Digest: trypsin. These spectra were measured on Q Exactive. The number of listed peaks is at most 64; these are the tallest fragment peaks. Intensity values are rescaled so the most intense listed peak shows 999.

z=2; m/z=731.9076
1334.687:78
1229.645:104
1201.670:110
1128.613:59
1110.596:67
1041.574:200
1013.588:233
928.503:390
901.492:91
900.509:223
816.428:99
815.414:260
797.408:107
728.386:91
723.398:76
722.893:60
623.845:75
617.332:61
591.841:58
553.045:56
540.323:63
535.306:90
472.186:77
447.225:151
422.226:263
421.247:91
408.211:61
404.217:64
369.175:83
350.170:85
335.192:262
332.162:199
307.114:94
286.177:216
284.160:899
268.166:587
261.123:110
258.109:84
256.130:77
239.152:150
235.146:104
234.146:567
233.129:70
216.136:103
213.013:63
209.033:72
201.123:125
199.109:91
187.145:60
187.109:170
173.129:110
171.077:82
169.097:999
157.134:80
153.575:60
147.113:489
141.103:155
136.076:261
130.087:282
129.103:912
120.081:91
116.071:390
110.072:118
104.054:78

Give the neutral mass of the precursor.
1461.801 Da, obtained as 2 × (m/z − 1.00728).

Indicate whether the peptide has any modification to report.
No, none to report.

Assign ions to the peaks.
- immonium M, 104.054
- y1-H2O, 129.103
- y1-NH3, 130.087
- y1, 147.113
- y2-H2O, 216.136
- y2, 234.146
- b2-NH3, 239.152
- MSI internal, 332.162
- y3, 335.192
- y4-H2O, 404.217
- b8++, 408.211
- y4, 422.226
- y5, 535.306
- b5, 540.323
- precursor-H2O++, 722.893
- precursor-NH3++, 723.398
- b7, 728.386
- b8-H2O, 797.408
- b8, 815.414
- a9, 900.509
- b9, 928.503
- a10, 1013.588
- b10, 1041.574
- b11-H2O, 1110.596
- b11, 1128.613
- a12, 1201.670
- b12, 1229.645

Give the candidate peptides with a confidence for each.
{"VRNGIGMSILSTSK": 0.99}